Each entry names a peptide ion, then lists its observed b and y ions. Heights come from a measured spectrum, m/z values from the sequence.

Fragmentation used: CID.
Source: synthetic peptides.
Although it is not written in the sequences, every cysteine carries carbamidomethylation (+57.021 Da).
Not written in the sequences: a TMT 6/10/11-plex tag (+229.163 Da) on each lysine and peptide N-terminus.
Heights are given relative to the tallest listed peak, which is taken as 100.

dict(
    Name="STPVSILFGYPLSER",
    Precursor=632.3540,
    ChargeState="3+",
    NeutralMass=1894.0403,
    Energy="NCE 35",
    peak_list=[(252.6425,1,"y(4)++"),(301.1689,3,"y(5)++"),(304.1616,3,"y(2)"),(382.7005,16,"y(6)++"),(391.1936,5,"y(3)"),(411.2112,1,"y(7)++"),(418.2499,4,"b(2)"),(484.7455,26,"y(8)++"),(504.2776,5,"y(4)"),(515.3027,1,"b(3)"),(541.2875,13,"y(9)++"),(597.8295,13,"y(10)++"),(601.3304,92,"y(5)"),(614.3711,45,"b(4)"),(641.3455,3,"y(11)++"),(690.8797,4,"y(12)++"),(701.4031,8,"b(5)"),(739.4061,3,"y(13)++"),(764.3937,47,"y(6)"),(789.9299,1,"y(14)++"),(814.4872,43,"b(6)"),(821.4152,100,"y(7)"),(927.5712,21,"b(7)"),(968.4836,43,"y(8)"),(1081.5676,4,"y(9)"),(1131.6611,5,"b(9)"),(1294.7245,3,"b(10)")]
)

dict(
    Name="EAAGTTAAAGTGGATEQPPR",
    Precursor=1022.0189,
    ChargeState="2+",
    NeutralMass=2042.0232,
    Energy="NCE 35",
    peak_list=[(359.2128,41,"b(1)"),(369.2245,33,"y(3)"),(430.2499,51,"b(2)"),(497.2831,62,"y(4)"),(501.2870,49,"b(3)"),(558.3085,32,"b(4)"),(626.3256,9,"y(5)"),(642.3206,2,"y(14)++"),(659.3562,43,"b(5)"),(727.3734,18,"y(6)"),(743.3682,5,"y(16)++"),(760.4039,41,"b(6)"),(798.4105,8,"y(7)"),(831.4410,71,"b(7)"),(842.9161,1,"y(19)++"),(855.4319,19,"y(8)"),(902.4781,92,"b(8)"),(912.4534,45,"y(9)"),(973.5152,77,"b(9)"),(1030.5366,12,"b(10)"),(1070.5225,99,"y(11)"),(1131.5844,23,"b(11)"),(1141.5596,100,"y(12)"),(1188.6058,9,"b(12)"),(1212.5967,88,"y(13)"),(1245.6273,10,"b(13)"),(1283.6339,65,"y(14)"),(1316.6644,19,"b(14)"),(1384.6815,61,"y(15)"),(1417.7120,9,"b(15)"),(1485.7292,25,"y(16)"),(1542.7507,65,"y(17)"),(1546.7546,48,"b(16)"),(1613.7878,45,"y(18)"),(1674.8132,63,"b(17)"),(1684.8250,42,"y(19)"),(1771.8660,2,"b(18)"),(1868.9187,6,"b(19)")]
)

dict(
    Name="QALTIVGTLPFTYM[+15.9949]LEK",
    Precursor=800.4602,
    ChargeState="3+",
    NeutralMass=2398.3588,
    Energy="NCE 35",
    peak_list=[(358.2288,2,"b(1)"),(376.2757,52,"y(1)"),(383.2225,1,"y(4)++"),(429.2659,9,"b(2)"),(505.3183,26,"y(2)"),(515.2780,8,"y(6)++"),(542.3500,5,"b(3)"),(618.4024,22,"y(3)"),(637.3386,100,"y(8)++"),(643.3976,16,"b(4)"),(693.8807,7,"y(9)++"),(744.4045,33,"y(10)++"),(756.4817,35,"b(5)"),(765.4378,45,"y(4)"),(772.9152,99,"y(11)++"),(822.4495,4,"y(12)++"),(855.5501,14,"b(6)"),(912.5716,6,"b(7)"),(928.5011,14,"y(5)"),(929.5153,5,"y(14)++"),(986.0573,5,"y(15)++"),(1013.6193,22,"b(8)"),(1029.5488,9,"y(6)"),(1126.7034,45,"b(9)"),(1176.6172,6,"y(7)"),(1273.6699,67,"y(8)"),(1370.8245,7,"b(11)"),(1471.8722,1,"b(12)"),(1634.9355,1,"b(13)")]
)

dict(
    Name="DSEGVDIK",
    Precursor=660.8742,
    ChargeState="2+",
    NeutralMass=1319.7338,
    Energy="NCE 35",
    peak_list=[(345.1971,12,"b(1)"),(376.2757,18,"y(1)"),(432.2292,3,"b(2)"),(488.7793,5,"y(7)++"),(489.3598,100,"y(2)"),(561.2718,16,"b(3)"),(604.3867,10,"y(3)"),(618.2932,7,"b(4)"),(703.4551,3,"y(4)"),(717.3616,9,"b(5)"),(760.4766,21,"y(5)"),(832.3886,99,"b(6)"),(889.5192,3,"y(6)"),(945.4727,11,"b(7)"),(976.5513,14,"y(7)")]
)

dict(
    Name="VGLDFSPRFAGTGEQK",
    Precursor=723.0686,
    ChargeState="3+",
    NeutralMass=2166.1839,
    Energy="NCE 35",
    peak_list=[(329.2386,3,"b(1)"),(376.2757,3,"y(1)"),(386.2601,2,"b(2)"),(499.3441,3,"b(3)"),(504.3343,6,"y(2)"),(551.3163,3,"b(8)++"),(614.3711,47,"b(4)"),(633.3769,1,"y(3)"),(660.3671,6,"y(10)++"),(690.3984,4,"y(4)"),(703.8831,2,"y(11)++"),(761.4395,2,"b(5)"),(777.4173,100,"y(12)++"),(791.4460,1,"y(5)"),(832.4357,8,"b(14)++"),(834.9308,4,"y(13)++"),(848.4716,10,"b(6)"),(891.4728,2,"y(14)++"),(896.4650,3,"b(15)++"),(919.5046,13,"y(7)"),(1066.5730,3,"y(8)")]
)

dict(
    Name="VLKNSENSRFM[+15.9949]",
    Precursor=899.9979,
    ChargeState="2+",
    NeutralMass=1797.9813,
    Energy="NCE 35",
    peak_list=[(670.2977,33,"y(5)"),(735.8823,50,"y(10)++"),(743.9407,83,"b(9)++"),(799.3403,33,"y(6)"),(817.4749,100,"b(10)++"),(1000.4153,17,"y(8)"),(1129.6981,50,"b(6)")]
)

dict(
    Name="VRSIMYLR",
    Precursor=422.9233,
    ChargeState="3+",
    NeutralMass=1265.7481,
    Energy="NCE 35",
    peak_list=[(175.1190,26,"y(1)"),(226.1368,1,"y(3)++"),(243.1735,35,"b(2)++"),(286.6895,14,"b(3)++"),(288.2030,12,"y(2)"),(291.6570,3,"y(4)++"),(329.2386,14,"b(1)"),(343.2315,12,"b(4)++"),(348.1991,1,"y(5)++"),(391.7151,4,"y(6)++"),(408.7518,34,"b(5)++"),(451.2664,52,"y(3)"),(469.7657,4,"y(7)++"),(485.3397,3,"b(2)"),(490.2834,100,"b(6)++"),(546.8255,57,"b(7)++"),(572.3718,1,"b(3)"),(582.3068,57,"y(4)"),(685.4558,1,"b(4)"),(695.3909,14,"y(5)"),(782.4229,13,"y(6)"),(816.4963,5,"b(5)"),(979.5596,9,"b(6)")]
)